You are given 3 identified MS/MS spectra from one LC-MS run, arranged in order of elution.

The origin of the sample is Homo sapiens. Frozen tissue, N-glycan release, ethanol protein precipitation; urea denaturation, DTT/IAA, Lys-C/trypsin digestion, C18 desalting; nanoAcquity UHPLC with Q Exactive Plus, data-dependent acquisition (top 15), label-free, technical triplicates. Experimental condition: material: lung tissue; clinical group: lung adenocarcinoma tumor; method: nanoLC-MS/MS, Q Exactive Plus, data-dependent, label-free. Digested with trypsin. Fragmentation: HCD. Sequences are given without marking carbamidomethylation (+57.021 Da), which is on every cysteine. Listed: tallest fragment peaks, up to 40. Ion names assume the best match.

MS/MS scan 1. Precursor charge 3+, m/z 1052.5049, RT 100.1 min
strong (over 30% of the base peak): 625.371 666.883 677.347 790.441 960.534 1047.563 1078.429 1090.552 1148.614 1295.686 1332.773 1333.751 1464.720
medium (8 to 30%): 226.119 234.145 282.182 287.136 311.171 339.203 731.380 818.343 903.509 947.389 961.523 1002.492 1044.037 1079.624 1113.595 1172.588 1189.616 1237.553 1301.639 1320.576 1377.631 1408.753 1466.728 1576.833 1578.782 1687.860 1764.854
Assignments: 234.15 y_2; 282.18 int PAI; 677.35 y_6; 790.44 y_7; 818.34 b_7; 903.51 y_8; 947.39 b_8; 960.53 y_9; 1047.56 y_10; 1078.43 b_9; 1148.61 y_11; 1295.69 y_12; 1320.58 b_11; 1408.75 y_13; 1576.83 y_15
Assignment: TTDEELEEMLESGNPAIFTSGIIDSQISK selected as M+1
Conf.: 0.90
Modifications: none
Elemental formula: C134H216N32O53S

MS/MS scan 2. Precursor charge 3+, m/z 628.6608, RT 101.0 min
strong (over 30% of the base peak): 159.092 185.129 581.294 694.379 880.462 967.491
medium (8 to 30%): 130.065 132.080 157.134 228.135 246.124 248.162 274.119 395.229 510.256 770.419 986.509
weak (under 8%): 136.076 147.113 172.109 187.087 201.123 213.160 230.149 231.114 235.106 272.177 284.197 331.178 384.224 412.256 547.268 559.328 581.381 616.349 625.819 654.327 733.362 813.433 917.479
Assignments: 147.11 y_1; 157.13 a_2; 159.09 W immonium; 185.13 b_2; 228.14 int VQ; 230.15 y_2-H2O; 246.12 int SW-CO; 248.16 y_2; 274.12 int SW; 284.20 b_3; 395.23 y_3; 412.26 b_4; 510.26 y_4; 559.33 b_5; 581.29 y_5; 616.35 b_6; 625.82 y_11-H2O++; 654.33 y_12-H2O++; 694.38 y_6; 770.42 b_8; 880.46 y_7; 967.49 y_8; 986.51 b_10-H2O
Assignment: IAVQFGPGFSWIAN[+0.9840]FTK
Conf.: 0.99
Modifications: deamidation on N14
Elemental formula: C92H130N20O23
Precursor mass error: -0.6 ppm

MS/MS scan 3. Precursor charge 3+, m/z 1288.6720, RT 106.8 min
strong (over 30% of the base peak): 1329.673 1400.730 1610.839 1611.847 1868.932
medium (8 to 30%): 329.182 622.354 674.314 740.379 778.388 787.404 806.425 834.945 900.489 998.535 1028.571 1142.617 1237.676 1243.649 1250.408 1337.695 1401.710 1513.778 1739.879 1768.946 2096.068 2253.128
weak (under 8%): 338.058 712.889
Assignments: 329.18 y_3-NH3; 622.35 y_5; 712.89 b_14++; 778.39 b_15++; 787.40 b_8; 834.95 b_16++; 900.49 b_9; 1028.57 b_10; 1142.62 b_11; 1329.67 y_11; 1400.73 y_12; 1513.78 y_13; 1610.84 y_14; 1611.85 y_14 iso1; 1739.88 y_15; 1868.93 y_16; 2096.07 y_18; 2253.13 b_21
Assignment: IPADTFAALKNPNAMLVNLEEPLASTYQDILYQAK selected as M+1
Conf.: 0.90
Modifications: none
Elemental formula: C175H276N42O54S